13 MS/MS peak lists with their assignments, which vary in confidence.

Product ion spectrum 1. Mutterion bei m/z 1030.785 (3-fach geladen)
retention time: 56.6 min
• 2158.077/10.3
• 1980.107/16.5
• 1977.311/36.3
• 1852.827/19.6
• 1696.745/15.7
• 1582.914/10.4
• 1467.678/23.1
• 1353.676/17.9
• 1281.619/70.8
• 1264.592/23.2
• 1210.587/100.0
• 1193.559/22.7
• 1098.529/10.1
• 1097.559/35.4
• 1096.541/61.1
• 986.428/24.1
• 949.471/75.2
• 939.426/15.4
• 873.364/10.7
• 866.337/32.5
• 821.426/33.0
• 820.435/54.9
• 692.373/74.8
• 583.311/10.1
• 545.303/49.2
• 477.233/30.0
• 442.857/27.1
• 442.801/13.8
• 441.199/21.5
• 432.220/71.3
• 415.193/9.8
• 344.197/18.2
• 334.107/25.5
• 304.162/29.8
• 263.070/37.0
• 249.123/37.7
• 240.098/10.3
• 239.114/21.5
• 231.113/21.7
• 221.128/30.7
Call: FTLDC(+47.98)THPVEDGIM(+15.99)DAANFEQFLQER 0.85
Peak annotations:
- y2+ +ER, 304.162
- y3+ +Q, 432.220
- y4+ +L, 545.303
- y5+ +F, 692.373
- y6+ +Q, 820.435
- y7+ +E, 949.471
- y8+ +F, 1096.541
- y9+ +N, 1210.587
- y10+ +A, 1281.619
- y12+ +DA, 1467.678
- b2+ +FT, 249.123
- b4+ +LD, 477.233
- b7+ +C(+47.98)TH, 866.337
- y3-NH3+, 415.193
- y9-NH3+, 1193.559
- y10-NH3+, 1264.592
- b2-H2O+, 231.113
- b3-H2O+, 344.197
- a2+, 221.128
- int TH, 239.114
- int M(+15.99)D, 263.070
- int M(+15.99)DA, 334.107
- int PVED, 441.199

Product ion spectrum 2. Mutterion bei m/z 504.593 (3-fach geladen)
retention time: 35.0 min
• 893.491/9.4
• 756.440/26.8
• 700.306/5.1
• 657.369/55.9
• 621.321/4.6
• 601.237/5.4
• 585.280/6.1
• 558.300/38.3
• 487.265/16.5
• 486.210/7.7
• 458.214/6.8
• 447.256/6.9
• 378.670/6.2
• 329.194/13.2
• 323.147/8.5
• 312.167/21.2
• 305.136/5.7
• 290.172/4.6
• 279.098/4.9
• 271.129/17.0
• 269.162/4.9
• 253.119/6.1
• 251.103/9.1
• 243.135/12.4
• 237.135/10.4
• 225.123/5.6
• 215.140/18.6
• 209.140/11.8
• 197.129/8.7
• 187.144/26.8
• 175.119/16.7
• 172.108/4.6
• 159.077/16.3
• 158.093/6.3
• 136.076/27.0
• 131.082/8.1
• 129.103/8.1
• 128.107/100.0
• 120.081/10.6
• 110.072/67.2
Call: (+42.01)-LDYGQHVVAGTPGR 0.80
Peak annotations:
- y1+ +R, 175.119
- y3+ +PG, 329.194
- y5+ +GT, 487.265
- y6+ +A, 558.300
- y7+ +V, 657.369
- y8+ +V, 756.440
- y9+ +H, 893.491
- y9++, 447.256
- y12++ +YGQ, 621.321
- b2+ +(+42.01)-LD, 271.129
- b6++, 378.670
- y1-NH3+, 158.093
- y3-NH3+, 312.167
- b2-H2O+, 253.119
- a1+, 128.107
- a2+, 243.135
- int GT-CO, 131.082
- int GT, 159.077
- int HV-CO, 209.140
- int HV, 237.135
- int DY-CO, 251.103
- int DY, 279.098
- int GQH, 323.147
- int YGQH, 486.210
- Imm-H, 110.072
- Imm-Y, 136.076

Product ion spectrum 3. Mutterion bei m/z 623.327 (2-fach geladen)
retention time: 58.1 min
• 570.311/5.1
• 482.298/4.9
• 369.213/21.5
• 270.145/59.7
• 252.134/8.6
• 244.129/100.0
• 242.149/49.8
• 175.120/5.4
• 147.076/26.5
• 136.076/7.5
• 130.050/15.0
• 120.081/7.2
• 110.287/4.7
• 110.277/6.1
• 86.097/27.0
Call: (+42.01)-NLVLAAGAYSPQ 0.40
Peak annotations:
- y1+ +Q, 147.076
- y2+ +P, 244.129
- b2+ +(+42.01)-NL, 270.145
- b3+ +V, 369.213
- b4+ +L, 482.298
- y1-NH3+, 130.050
- b2-H2O+, 252.134
- a2+, 242.149
- Imm-L/I, 86.097
- Imm-Y, 136.076

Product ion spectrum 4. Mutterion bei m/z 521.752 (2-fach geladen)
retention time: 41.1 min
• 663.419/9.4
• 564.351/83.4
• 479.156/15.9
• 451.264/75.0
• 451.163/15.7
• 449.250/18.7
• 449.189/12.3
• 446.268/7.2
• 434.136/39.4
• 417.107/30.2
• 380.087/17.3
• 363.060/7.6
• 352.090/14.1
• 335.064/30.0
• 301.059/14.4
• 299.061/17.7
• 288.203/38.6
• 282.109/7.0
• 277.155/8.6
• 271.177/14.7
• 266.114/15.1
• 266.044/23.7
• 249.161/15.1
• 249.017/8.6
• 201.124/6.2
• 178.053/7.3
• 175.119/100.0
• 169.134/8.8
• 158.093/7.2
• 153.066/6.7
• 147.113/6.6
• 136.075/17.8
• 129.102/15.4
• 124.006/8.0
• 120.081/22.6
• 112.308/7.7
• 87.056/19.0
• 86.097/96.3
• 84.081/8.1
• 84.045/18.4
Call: C(+47.98)NNVLYIR 0.85
Peak annotations:
- y1+ +R, 175.119
- y2+ +I, 288.203
- y3+ +Y, 451.264
- y4+ +L, 564.351
- y5+ +V, 663.419
- b2+ +C(+47.98)N, 266.044
- b3+ +N, 380.087
- b4+ +V, 479.156
- y1-NH3+, 158.093
- y2-NH3+, 271.177
- b2-NH3+, 249.017
- b3-NH3+, 363.060
- a1+, 124.006
- a3+, 352.090
- a4+, 451.163
- int LY-CO, 249.161
- int LY, 277.155
- Imm-L/I, 86.097
- Imm-N, 87.056
- Imm-Y, 136.075

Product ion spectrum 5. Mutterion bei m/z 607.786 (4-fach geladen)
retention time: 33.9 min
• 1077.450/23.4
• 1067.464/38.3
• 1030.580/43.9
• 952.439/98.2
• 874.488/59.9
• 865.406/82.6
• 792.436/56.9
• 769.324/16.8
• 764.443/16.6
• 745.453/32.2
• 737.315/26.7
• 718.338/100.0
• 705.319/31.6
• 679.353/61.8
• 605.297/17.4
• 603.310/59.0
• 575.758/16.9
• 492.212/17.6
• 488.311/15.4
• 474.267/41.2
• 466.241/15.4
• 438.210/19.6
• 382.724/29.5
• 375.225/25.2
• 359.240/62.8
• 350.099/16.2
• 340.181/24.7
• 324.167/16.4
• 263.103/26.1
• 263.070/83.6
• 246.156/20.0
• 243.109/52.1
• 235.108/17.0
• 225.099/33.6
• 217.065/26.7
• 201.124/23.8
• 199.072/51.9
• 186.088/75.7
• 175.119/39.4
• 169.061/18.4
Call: LQSHVNIVFDSEMDKLM(+31.99)M(+15.99)DK 0.15; alternatively LQSHVNIVFDSEM(+15.99)DKLMM(+31.99)DK 0.10; alternatively LQSHVNIVFDSEM(+15.99)DKLM(+31.99)MDK 0.10
The peaks do not settle the modification site.
Peak annotations (top candidate):
- y12++, 769.324
- b4+, 466.241
- b6+ +VN, 679.353
- b6++, 340.181
- b7+ +I, 792.436
- y12-CH4SO++, 737.315
- b8-NH3+, 874.488
- a7+, 764.443

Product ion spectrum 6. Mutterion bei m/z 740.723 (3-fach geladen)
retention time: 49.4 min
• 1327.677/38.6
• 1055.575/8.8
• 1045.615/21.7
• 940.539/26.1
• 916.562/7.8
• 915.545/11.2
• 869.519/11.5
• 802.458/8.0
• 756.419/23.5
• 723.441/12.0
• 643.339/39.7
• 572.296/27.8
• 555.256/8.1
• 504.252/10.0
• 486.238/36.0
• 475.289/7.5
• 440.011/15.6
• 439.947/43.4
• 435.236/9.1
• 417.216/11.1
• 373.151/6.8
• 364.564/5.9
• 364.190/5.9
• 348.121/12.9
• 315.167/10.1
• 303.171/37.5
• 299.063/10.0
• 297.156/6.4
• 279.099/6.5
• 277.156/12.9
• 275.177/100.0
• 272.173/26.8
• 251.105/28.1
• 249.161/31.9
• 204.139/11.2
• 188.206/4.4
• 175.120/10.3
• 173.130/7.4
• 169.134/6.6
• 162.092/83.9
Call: (+26.02)-IYNSIYIGSQDALIAHYPR 0.85
Peak annotations:
- y1+ +R, 175.120
- y2+ +P, 272.173
- y3+ +Y, 435.236
- y4+ +H, 572.296
- y5+ +A, 643.339
- y6+ +I, 756.419
- y8+ +AL, 940.539
- y9+ +D, 1055.575
- y12+ +GSQ, 1327.677
- b2+ +(+26.02)-IY, 303.171
- b3+ +N, 417.216
- b4+ +S, 504.252
- b4-H2O+, 486.238
- a2+, 275.177
- int IY-CO, 249.161
- int IY, 277.156
- int NSI-H2O, 297.156
- int NSI, 315.167
- int SIY, 364.190

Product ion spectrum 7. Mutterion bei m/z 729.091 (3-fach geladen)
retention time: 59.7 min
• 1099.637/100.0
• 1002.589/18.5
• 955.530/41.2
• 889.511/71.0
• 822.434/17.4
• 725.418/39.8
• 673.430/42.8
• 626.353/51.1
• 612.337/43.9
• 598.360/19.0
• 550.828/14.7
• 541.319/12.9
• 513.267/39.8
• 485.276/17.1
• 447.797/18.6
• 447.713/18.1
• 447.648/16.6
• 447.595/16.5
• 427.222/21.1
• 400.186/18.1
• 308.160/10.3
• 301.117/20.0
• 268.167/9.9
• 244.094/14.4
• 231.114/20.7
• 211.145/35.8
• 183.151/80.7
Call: LN(+0.98)GQVLVFTLPLTDQVSVIK 0.85
Peak annotations:
- y6+, 673.430
- y8+ +TD, 889.511
- y9+ +L, 1002.589
- y10+ +P, 1099.637
- b5+, 513.267
- b6+ +L, 626.353
- b7+ +V, 725.418
- y10-H2O++, 541.319
- y11-NH3++, 598.360
- b9-H2O+, 955.530
- a5+, 485.276
- int LP-CO, 183.151
- int LP, 211.145
- int DQ, 244.094
- int N(+0.98)GQ, 301.117
- int N(+0.98)GQV, 400.186
- int PLTD, 427.222

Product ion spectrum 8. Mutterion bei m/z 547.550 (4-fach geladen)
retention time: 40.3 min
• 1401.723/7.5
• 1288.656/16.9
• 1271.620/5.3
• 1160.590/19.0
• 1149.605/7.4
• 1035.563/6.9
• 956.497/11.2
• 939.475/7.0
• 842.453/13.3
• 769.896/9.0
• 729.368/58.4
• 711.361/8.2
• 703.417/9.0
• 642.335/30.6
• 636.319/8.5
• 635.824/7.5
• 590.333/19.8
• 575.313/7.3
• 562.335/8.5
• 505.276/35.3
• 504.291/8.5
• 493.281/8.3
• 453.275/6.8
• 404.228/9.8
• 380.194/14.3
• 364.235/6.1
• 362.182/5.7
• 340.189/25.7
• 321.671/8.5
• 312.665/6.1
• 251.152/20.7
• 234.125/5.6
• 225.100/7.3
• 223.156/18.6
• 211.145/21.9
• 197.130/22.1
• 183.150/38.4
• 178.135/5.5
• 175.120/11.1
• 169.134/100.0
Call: PVPLELHIQGFNISHTQTR 0.99
Peak annotations:
- y1+ +R, 175.120
- y3+ +QT, 404.228
- y4+ +T, 505.276
- y5+ +H, 642.335
- y5++, 321.671
- y6+ +S, 729.368
- y7+ +I, 842.453
- y8+ +N, 956.497
- y10+ +GF, 1160.590
- y11+ +Q, 1288.656
- y12+ +I, 1401.723
- y13++ +H, 769.896
- b2+ +PV, 197.130
- y5-H2O++, 312.665
- y6-H2O+, 711.361
- y8-NH3+, 939.475
- y11-NH3+, 1271.620
- y11-H2O++, 635.824
- y11-NH3++, 636.319
- a2+, 169.134
- int PL-CO, 183.150
- int PL, 211.145
- int LH-CO, 223.156
- int SH, 225.100
- int LH, 251.152
- int PLE, 340.189
- int ELH-H2O, 362.182
- int LHI, 364.235
- int ELH, 380.194
- int PLEL, 453.275
- int LELH, 493.281
- int PLELH, 590.333
- int PLELHI, 703.417

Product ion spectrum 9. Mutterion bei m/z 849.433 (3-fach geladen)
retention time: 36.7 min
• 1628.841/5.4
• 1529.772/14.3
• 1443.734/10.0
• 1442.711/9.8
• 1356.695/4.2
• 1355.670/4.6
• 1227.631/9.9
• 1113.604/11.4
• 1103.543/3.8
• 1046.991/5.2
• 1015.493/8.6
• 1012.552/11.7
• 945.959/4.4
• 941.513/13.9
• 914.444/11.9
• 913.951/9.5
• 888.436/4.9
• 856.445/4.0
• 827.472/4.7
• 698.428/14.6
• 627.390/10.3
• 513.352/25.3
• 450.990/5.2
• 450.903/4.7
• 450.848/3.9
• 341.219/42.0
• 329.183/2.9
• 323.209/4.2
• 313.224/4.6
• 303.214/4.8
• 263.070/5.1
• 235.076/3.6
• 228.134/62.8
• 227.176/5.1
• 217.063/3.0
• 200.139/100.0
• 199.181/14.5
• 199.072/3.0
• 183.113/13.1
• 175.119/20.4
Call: NILITTN(+0.98)M(+15.99)VSSQNTANEANPLKR 0.98
Peak annotations:
- y1+ +R, 175.119
- y2+ +K, 303.214
- y4+ +PL, 513.352
- y5+ +N, 627.390
- y6+ +A, 698.428
- y7+ +E, 827.472
- y8+ +N, 941.513
- y9+ +A, 1012.552
- y10+ +T, 1113.604
- y11+ +N, 1227.631
- y13+ +SQ, 1442.711
- y14+ +S, 1529.772
- y15+ +V, 1628.841
- y16++ +M(+15.99), 888.436
- y17++ +N(+0.98), 945.959
- y19++ +TT, 1046.991
- y20++ +I, 1103.543
- b2+ +NI, 228.134
- b3+ +L, 341.219
- y17-CH4SO++, 913.951
- b3-H2O+, 323.209
- a2+, 200.139
- a3+, 313.224
- int IL-CO, 199.181
- int IL, 227.176
- int N(+0.98)M(+15.99)-CO, 235.076
- int N(+0.98)M(+15.99), 263.070

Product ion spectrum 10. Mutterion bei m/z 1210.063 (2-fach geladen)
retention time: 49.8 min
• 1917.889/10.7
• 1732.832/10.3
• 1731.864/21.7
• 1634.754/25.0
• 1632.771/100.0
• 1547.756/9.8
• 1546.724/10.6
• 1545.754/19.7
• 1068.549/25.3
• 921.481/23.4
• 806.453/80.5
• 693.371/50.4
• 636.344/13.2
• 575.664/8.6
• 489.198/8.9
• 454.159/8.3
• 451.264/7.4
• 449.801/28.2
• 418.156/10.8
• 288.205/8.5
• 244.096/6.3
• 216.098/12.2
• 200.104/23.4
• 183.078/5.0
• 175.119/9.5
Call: AQSSQDAVSSM(+31.99)NLFDLGGQYLR 0.85
Peak annotations:
- y1+ +R, 175.119
- y2+ +L, 288.205
- y3+ +Y, 451.264
- y5+ +GQ, 636.344
- y6+ +G, 693.371
- y7+ +L, 806.453
- y8+ +D, 921.481
- y9+ +F, 1068.549
- y13+, 1545.754
- y14+ +S, 1632.771
- y15+ +V, 1731.864
- y17+ +DA, 1917.889
- b2+ +AQ, 200.104
- b2-NH3+, 183.078
- int QS, 216.098
- int SSQD, 418.156

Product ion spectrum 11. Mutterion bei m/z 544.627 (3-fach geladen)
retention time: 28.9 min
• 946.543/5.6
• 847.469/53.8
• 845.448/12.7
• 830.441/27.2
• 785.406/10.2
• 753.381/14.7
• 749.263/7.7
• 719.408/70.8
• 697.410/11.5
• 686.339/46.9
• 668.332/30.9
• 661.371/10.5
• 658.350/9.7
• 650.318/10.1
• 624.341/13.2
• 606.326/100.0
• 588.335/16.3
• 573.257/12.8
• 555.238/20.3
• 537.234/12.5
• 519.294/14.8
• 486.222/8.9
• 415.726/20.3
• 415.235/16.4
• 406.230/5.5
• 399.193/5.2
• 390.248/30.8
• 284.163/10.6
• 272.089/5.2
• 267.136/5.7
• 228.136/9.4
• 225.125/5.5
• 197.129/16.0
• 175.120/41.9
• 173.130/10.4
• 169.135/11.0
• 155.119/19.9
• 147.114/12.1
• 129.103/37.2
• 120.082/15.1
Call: (+26.02)-EKDSSLVQLSESKR 0.90
Peak annotations:
- y1+ +R, 175.120
- y3+ +SK, 390.248
- y4+ +E, 519.294
- y5+ +S, 606.326
- y6+ +L, 719.408
- y7+ +Q, 847.469
- y8+ +V, 946.543
- b2+ +(+26.02)-EK, 284.163
- b3+ +D, 399.193
- b4+ +S, 486.222
- b5+ +S, 573.257
- b6+ +L, 686.339
- b7+ +V, 785.406
- y7-NH3+, 830.441
- y7-H2O++, 415.235
- y7-NH3++, 415.726
- b2-NH3+, 267.136
- b5-H2O+, 555.238
- b6-H2O+, 668.332
- a6+, 658.350
- int VQ, 228.136

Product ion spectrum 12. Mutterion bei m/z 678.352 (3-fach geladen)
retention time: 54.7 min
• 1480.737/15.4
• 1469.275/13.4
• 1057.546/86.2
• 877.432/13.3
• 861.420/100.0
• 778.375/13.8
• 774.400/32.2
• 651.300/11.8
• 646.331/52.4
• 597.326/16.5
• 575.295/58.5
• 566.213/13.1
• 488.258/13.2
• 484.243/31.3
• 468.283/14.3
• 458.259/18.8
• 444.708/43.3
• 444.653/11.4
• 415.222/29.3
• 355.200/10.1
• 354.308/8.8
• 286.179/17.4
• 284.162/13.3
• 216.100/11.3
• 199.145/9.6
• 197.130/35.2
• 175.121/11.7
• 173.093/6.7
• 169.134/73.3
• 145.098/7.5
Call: TAIEC(+47.98)LVVVPVSQASANQR 0.90
Peak annotations:
- y1+ +R, 175.121
- y4+ +ANQ, 488.258
- y5+ +S, 575.295
- y6+ +A, 646.331
- y7+ +Q, 774.400
- y8+ +S, 861.420
- y10+ +PV, 1057.546
- b2+ +TA, 173.093
- b3+ +I, 286.179
- b4+ +E, 415.222
- b5+ +C(+47.98), 566.213
- b7+ +LV, 778.375
- b8+ +V, 877.432
- a2+, 145.098
- int VP-CO, 169.134
- int VP, 197.130
- int VV, 199.145
- int SQ, 216.100
- int PVS, 284.162

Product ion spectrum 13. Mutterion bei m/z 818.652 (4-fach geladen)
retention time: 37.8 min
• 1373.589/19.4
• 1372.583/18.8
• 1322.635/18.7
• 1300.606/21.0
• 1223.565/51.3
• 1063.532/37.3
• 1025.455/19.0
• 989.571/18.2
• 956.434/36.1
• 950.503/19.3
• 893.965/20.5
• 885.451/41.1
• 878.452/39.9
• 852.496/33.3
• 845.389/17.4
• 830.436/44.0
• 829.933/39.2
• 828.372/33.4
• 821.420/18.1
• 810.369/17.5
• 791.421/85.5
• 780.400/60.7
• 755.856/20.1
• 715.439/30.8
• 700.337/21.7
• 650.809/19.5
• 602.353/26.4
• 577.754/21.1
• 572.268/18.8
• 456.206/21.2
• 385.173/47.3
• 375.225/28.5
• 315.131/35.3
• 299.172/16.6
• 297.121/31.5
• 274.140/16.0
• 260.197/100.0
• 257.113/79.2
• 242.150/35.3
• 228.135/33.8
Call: (+27.99)-EVQADKEQSEAELQVAQQENHHLNLDLK 0.90
Peak annotations:
- y2+ +LK, 260.197
- y3+ +D, 375.225
- y5+ +NL, 602.353
- y6+ +L, 715.439
- y7+ +H, 852.496
- y13++, 780.400
- y14++ +V, 829.933
- y15++ +Q, 893.965
- y16++ +L, 950.503
- b2+ +(+27.99)-EV, 257.113
- b3+ +Q, 385.173
- b4+ +A, 456.206
- b7+ +DKE, 828.372
- b8+ +Q, 956.434
- b12+, 1372.583
- y14-NH3++, 821.420
- y15-NH3++, 885.451
- b7-H2O+, 810.369
- b9-H2O+, 1025.455
- b10-H2O++, 577.754
- int VQ, 228.135
- int LQ, 242.150
- int VQA, 299.172
- int QAD, 315.131
- y14++ 13C, 830.436
- b12+ 13C, 1373.589

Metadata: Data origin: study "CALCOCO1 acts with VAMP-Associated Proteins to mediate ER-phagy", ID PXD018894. The biological source of the sample is Homo sapiens. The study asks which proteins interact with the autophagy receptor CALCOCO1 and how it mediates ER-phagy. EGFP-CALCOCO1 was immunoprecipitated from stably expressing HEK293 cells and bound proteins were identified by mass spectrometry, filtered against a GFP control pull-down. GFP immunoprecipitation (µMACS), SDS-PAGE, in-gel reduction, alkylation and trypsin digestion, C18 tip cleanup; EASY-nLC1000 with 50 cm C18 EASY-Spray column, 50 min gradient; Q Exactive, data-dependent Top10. Sample conditions: strain: Flp-In T-REx HEK293; material: cell lysate; genotype: stable expression of EGFP-CALCOCO1; treatment: bait: EGFP-CALCOCO1; extract: GFP immunoprecipitate. Proteins were subjected to digestion with trypsin. Instrument = Q Exactive; fragmentation = HCD.